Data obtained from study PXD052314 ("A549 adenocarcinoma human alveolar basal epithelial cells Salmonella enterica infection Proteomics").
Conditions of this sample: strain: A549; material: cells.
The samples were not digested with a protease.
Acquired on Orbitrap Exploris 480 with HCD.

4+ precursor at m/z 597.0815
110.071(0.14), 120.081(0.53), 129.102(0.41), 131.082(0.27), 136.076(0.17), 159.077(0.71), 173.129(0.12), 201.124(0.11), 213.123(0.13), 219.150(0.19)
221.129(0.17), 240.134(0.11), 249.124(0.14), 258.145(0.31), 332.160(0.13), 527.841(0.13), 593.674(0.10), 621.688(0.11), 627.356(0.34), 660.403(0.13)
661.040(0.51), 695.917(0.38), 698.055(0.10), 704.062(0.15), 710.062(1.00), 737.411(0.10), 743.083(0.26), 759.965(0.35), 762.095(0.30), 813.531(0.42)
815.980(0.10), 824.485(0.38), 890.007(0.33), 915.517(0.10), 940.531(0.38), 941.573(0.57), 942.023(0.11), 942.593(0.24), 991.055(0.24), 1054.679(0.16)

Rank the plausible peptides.
TGVFTTMEKAGAHLQGGAKRVII
How sure: very strong, 99%
Could also be: n/a

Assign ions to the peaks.
ion	m/z
immonium H	110.071
immonium F	120.081
a2	131.082
b2	159.077
internal FT-CO	221.129
b3-H2O	240.134
internal FT	249.124
b3	258.145
y10^2+	527.841
y17^3+	593.674
y18^3+	627.356
y13^2+	660.403
y19^3+	661.040
y14^2+	695.917
y20^3+	710.062
y21^3+	743.083
y15^2+	759.965
y22^3+	762.095
y8	813.531
y16-NH3^2+	815.980
y16^2+	824.485
y17^2+	890.007
y18^2+	940.531
y19^2+	991.055
y10	1054.679

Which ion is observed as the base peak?
The signal at m/z 710.062 is annotated y20^3+: the last 20 residues (FTTMEKAGAHLQGGAKRVII), charge 3+.

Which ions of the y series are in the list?
y8, y10, y13, y14, y15, y16, y17, y18, y19, y20, y21 and y22.

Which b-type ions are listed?
b2 and b3.

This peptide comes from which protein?
Glyceraldehyde-3-phosphate dehydrogenase (GAPDH, P04406, Homo sapiens), residues 99 to 121.